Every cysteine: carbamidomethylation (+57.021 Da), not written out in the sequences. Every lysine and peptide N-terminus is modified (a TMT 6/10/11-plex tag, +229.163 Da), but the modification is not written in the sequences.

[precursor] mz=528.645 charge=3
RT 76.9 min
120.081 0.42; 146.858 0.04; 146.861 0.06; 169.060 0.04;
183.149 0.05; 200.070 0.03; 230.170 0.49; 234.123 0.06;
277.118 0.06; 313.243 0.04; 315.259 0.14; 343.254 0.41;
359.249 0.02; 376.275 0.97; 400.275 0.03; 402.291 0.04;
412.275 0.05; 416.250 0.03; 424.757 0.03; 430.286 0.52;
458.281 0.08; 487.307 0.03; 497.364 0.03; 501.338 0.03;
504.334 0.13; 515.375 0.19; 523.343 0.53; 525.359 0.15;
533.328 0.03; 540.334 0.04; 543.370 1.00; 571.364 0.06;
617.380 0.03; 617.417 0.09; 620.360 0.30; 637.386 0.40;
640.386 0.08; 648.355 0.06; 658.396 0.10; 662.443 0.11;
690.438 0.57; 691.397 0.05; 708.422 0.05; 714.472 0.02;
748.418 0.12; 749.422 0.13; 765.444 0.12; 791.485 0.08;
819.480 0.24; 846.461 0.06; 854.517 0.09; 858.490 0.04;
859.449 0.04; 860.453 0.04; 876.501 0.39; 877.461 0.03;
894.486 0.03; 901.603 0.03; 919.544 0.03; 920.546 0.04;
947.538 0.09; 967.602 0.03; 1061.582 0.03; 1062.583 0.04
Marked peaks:
ion	m/z
y1	376.275
y2	523.343
y3	637.386
y4	708.422
y5	765.444
y6	894.486
b1	343.254
b2	430.286
b3	543.370
b4	690.438
b5	819.480
b6	876.501
b7	947.538
b8	1061.582
y1-NH3	359.249
y3-NH3	620.360
y4-NH3	691.397
y5-NH3	748.418
y6-NH3	877.461
b2-H2O	412.275
b3-H2O	525.359
b6-H2O	858.490
a1	315.259
a2	402.291
a3	515.375
a4	662.443
a5	791.485
a7	919.544
int(FE)	277.118
immonium F	120.081
intact tag	230.170
b8 isotope	1062.583
Call: ISLFEGANFK 0.99
Backbone bonds with an ion: 9 of 9
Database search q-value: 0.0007
Source protein: Beta-crystallin B1 (CRYBB1, P53674)
Protein positions: 151-160
Species: Homo sapiens
Precursor neutral mass: 1582.913 Da
Residues whose order the peaks leave open: none

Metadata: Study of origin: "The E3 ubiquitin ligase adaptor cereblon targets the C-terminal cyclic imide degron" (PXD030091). The study's record names Homo sapiens and Bos taurus. Digested with trypsin. Note that the data were acquired on Orbitrap Fusion Lumos with HCD fragmentation.